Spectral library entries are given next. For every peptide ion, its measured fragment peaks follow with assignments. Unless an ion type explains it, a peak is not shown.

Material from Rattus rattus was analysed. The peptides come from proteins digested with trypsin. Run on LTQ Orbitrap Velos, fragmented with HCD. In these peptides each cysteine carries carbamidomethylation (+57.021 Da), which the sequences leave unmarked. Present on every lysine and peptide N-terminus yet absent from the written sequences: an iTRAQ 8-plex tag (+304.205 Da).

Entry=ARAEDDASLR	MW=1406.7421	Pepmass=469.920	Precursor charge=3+
- 102.055 , 10 "imm E"
- 112.087 , 16 "imm R-NH3"
- 157.107 , 3 "y1-H2O"
- 158.092 , 24 "y1-NH3"
- 159.076 , 4 "int(AS)"
- 173.129 , 13 "int(SL-CO)"
- 175.119 , 71 "y1"
- 201.088 , 4 "int(AE)"
- 201.123 , 5 "int(SL)"
- 231.061 , 3 "int(DD)"
- 256.092 , 3 "int(DAS-H2O)"
- 266.678 , 11 "b2++"
- 271.177 , 14 "y2-NH3"
- 274.103 , 3 "int(DAS)"
- 288.203 , 8 "y2"
- 293.684 , 4 "b3-NH3++"
- 305.210 , 4 "tag ion"
- 358.209 , 6 "y3-NH3"
- 366.718 , 10 "b4++"
- 376.248 , 24 "b1"
- 424.231 , 33 "b5++"
- 428.261 , 5 "y4-H2O"
- 429.242 , 4 "y4-NH3"
- 446.273 , 57 "y4"
- 481.745 , 100 "b6++"
- 515.321 , 26 "b2-NH3"
- 517.263 , 16 "b7++"
- 551.773 , 7 "b8-H2O++"
- 552.274 , 8 "b8-H2O++ isotope"
- 560.778 , 6 "b8++"
- 561.300 , 25 "y5"
- 586.358 , 10 "b3-NH3"
- 676.326 , 15 "y6"
- 715.400 , 3 "b4-NH3"
- 787.358 , 5 "y7-H2O"
- 805.366 , 7 "y7"
- 847.457 , 3 "b5"
- 876.404 , 11 "y8"
- 945.451 , 3 "b6-NH3"
- 962.482 , 11 "b6"
Est. probability: 99%

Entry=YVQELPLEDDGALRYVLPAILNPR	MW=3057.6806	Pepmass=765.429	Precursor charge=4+
- 101.071 , 8 "imm Q"
- 102.055 , 15 "imm E"
- 136.075 , 6 "imm Y"
- 141.102 , 11 "int(PA-CO)"
- 169.097 , 12 "int(PA)"
- 175.119 , 6 "y1"
- 183.149 , 29 "int(LP-CO)"
- 211.144 , 11 "int(LP)"
- 228.135 , 7 "int(VQ)"
- 240.099 , 4 "int(QE-H2O)"
- 255.145 , 20 "y2-NH3"
- 258.109 , 10 "int(QE)"
- 272.172 , 15 "y2"
- 282.182 , 8 "int(LPA)"
- 305.209 , 8 "tag ion"
- 340.186 , 7 "int(ELP)"
- 369.187 , 9 "y3-NH3"
- 386.217 , 11 "y3"
- 390.739 , 11 "y7++"
- 440.278 , 10 "a1"
- 468.273 , 81 "b1"
- 499.300 , 11 "y4"
- 539.346 , 7 "a2"
- 567.342 , 52 "b2"
- 612.383 , 17 "y5"
- 683.421 , 13 "y6"
- 695.401 , 37 "b3"
- 776.970 , 41 "y14++"
- 777.470 , 64 "y14++ isotope"
- 780.472 , 60 "y7"
- 796.450 , 8 "a4"
- 824.442 , 84 "b4"
- 834.483 , 18 "y15++"
- 834.985 , 24 "y15++ isotope"
- 891.999 , 10 "y16++"
- 892.499 , 19 "y16++ isotope"
- 893.558 , 11 "y8"
- 937.530 , 23 "b5"
- 948.013 , 5 "y17-NH3++"
- 952.494 , 4 "b14++"
- 956.520 , 17 "y17++"
- 957.020 , 28 "y17++ isotope"
- 992.622 , 4 "y9"
- 1013.065 , 11 "y18++"
- 1013.565 , 22 "y18++ isotope"
- 1014.054 , 9 "y18++ 2nd isotope"
- 1053.080 , 8 "y19-NH3++"
- 1061.584 , 52 "y19++"
- 1062.088 , 100 "y19++ isotope"
- 1083.577 , 9 "b16++"
- 1084.077 , 15 "b16++ isotope"
- 1140.112 , 11 "b17++"
- 1155.680 , 9 "y10"
Est. probability: 99%